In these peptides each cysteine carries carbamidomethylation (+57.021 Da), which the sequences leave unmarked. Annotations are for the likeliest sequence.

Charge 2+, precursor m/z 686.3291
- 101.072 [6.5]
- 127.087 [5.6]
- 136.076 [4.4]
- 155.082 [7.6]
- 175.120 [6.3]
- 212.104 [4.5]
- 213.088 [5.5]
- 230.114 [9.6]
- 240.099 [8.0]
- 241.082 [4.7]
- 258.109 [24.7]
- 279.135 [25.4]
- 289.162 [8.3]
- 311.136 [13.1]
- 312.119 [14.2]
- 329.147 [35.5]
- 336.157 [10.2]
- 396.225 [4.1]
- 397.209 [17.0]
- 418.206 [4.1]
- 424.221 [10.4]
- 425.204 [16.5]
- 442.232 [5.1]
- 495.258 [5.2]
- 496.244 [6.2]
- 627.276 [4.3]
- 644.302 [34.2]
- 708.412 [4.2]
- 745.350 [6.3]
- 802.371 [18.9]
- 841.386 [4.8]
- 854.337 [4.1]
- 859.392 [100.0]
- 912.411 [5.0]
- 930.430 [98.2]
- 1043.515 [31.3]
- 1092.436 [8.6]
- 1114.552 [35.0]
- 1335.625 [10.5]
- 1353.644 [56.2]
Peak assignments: 175.12 (y1 +R), 289.16 (y2 +N), 418.21 (y3 +E), 644.30 (y5 +PE), 745.35 (y6 +T), 802.37 (y7 +G), 859.39 (y8 +G), 930.43 (y9 +A), 1043.52 (y10 +L), 1114.55 (y11 +A), 258.11 (b2 +QE), 329.15 (b3 +A), 442.23 (b4 +L), 627.28 (y5-NH3), 841.39 (y8-H2O), 912.41 (y9-H2O), 240.10 (b2-H2O), 241.08 (b2-NH3), 311.14 (b3-H2O), 312.12 (b3-NH3), 424.22 (b4-H2O), 425.20 (b4-NH3), 495.26 (b5-H2O), 496.24 (b5-NH3), 101.07 (a1), 230.11 (a2)
Proposed peptide: QEALAGGTPEENR
Estimated confidence: 99%
Modified residues: none
Monoisotopic mass: 1370.6426 Da
Mass error: +0.7 ppm
Intensity explained: 75%
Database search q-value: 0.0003
From protein: Anthranilate phosphoribosyltransferase (trpD, A0A3R8Z0A7)
Neutral mass: 1370.644 Da
Order not fixed by the main ion series: Q1-E2, P9-E10

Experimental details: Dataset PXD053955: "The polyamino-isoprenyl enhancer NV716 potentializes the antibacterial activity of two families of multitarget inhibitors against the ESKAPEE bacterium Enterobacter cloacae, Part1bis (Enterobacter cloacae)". organism=Enterobacter cloacae. Conditions of this sample: strain: ATCC 23355; material: cell lysate; extract: streptavidin enrichment of click-labelled proteins. The protein sample was treated with trypsin for digestion. The data come from Q Exactive Plus. Fragments with a clear isotope pattern were recalculated as singly charged ions.